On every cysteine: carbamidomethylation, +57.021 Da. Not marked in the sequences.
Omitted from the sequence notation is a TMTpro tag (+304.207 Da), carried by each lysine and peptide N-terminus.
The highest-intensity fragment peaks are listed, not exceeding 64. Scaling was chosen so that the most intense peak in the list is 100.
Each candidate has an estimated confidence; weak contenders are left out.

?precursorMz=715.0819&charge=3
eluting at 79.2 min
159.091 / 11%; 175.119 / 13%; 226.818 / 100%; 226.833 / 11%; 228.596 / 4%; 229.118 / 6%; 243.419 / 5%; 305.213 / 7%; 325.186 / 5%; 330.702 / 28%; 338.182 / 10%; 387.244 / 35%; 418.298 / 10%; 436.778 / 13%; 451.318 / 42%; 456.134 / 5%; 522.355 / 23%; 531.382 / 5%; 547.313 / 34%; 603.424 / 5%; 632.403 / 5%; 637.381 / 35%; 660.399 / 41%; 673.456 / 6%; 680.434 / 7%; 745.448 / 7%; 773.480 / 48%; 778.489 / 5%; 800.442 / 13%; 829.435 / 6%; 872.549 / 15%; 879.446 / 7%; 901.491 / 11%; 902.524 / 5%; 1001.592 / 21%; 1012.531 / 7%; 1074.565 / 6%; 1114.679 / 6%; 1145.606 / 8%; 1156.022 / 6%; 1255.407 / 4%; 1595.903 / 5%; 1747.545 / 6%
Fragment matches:
* 451.318 = y1 +K
* 522.355 = y2 +A
* 637.381 = y3 +N[+0.9840]
* 800.442 = y4 +Y
* 901.491 = y5 +T
* 547.313 = b2 +NQ
* 660.399 = b3 +I
* 773.480 = b4 +L
* 872.549 = b5 +V
* 1001.592 = b6 +E
* 1114.679 = b7 +L
* 1012.531 = y6-17
* 632.403 = a3
* 229.118 = VE internal
* 305.213 = cleaved tag
ID: NQILVELQTYN[+0.9840]AK [99%]
PTMs: deamidation on N11
Error: +2.7 ppm
Intensity explained: 48%
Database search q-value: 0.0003
Protein: Fimbrial assembly membrane protein (pilN, Q6MPI9)
Organism: Bdellovibrio bacteriovorus
Measured neutral mass: 2142.224 Da
Residues the ladder does not order: N1-Q2

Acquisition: Proteins were subjected to digestion with trypsin. Measurements were performed with Orbitrap Fusion Lumos as the instrument.